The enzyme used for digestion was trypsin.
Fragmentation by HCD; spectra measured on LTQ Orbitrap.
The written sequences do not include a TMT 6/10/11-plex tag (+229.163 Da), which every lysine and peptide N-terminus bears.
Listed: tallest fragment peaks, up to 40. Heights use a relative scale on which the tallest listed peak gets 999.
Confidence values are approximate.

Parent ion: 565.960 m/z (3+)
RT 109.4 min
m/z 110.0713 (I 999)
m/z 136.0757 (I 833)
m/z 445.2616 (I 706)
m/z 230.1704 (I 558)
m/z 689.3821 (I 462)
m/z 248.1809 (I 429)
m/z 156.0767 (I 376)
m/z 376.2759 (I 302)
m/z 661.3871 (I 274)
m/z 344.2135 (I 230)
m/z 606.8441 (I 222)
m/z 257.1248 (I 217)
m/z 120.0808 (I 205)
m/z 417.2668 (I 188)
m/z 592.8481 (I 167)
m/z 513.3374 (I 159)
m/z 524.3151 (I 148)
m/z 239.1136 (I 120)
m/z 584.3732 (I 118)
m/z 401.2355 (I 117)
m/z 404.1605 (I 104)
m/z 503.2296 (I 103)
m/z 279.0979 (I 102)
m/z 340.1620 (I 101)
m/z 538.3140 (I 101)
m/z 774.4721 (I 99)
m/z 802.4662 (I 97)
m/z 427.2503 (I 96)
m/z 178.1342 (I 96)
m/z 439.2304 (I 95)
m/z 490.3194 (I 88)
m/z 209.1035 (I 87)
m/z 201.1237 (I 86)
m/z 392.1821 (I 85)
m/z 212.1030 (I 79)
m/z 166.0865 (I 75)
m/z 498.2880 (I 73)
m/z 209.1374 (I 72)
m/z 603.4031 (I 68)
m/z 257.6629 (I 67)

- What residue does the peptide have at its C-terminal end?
  Residue: histidine (H).

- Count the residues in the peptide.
  Length: 12 residues.

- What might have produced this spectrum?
  NTPFLYDLVM(+15.99)TH [0.99]

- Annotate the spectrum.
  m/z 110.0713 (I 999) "immonium H"
m/z 136.0757 (I 833) "immonium Y"
m/z 445.2616 (I 706) "b2"
m/z 230.1704 (I 558) "intact tag"
m/z 689.3821 (I 462) "b4"
m/z 248.1809 (I 429) "none"
m/z 156.0767 (I 376) "y1"
m/z 376.2759 (I 302) "none"
m/z 661.3871 (I 274) "a4"
m/z 344.2135 (I 230) "b1"
m/z 606.8441 (I 222) "none"
m/z 257.1248 (I 217) "y2"
m/z 120.0808 (I 205) "immonium F"
m/z 417.2668 (I 188) "a2"
m/z 592.8481 (I 167) "none"
m/z 513.3374 (I 159) "none"
m/z 524.3151 (I 148) "none"
m/z 239.1136 (I 120) "y2-H2O"
m/z 584.3732 (I 118) "none"
m/z 401.2355 (I 117) "none"
m/z 404.1605 (I 104) "y3"
m/z 503.2296 (I 103) "y4"
m/z 279.0979 (I 102) "internal-YD"
m/z 340.1620 (I 101) "y3-CH4SO"
m/z 538.3140 (I 101) "none"
m/z 774.4721 (I 99) "a5"
m/z 802.4662 (I 97) "b5"
m/z 427.2503 (I 96) "b2-H2O"
m/z 178.1342 (I 96) "none"
m/z 439.2304 (I 95) "y4-CH4SO"
m/z 490.3194 (I 88) "none"
m/z 209.1035 (I 87) "none"
m/z 201.1237 (I 86) "none"
m/z 392.1821 (I 85) "internal-LYD"
m/z 212.1030 (I 79) "none"
m/z 166.0865 (I 75) "none"
m/z 498.2880 (I 73) "none"
m/z 209.1374 (I 72) "none"
m/z 603.4031 (I 68) "none"
m/z 257.6629 (I 67) "none"

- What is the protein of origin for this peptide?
  Histone-binding protein RBBP4 (RBBP4, Q09028), residues 27 to 38 (not unique: other genes encoding it, 1).

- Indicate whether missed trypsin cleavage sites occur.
  It has none.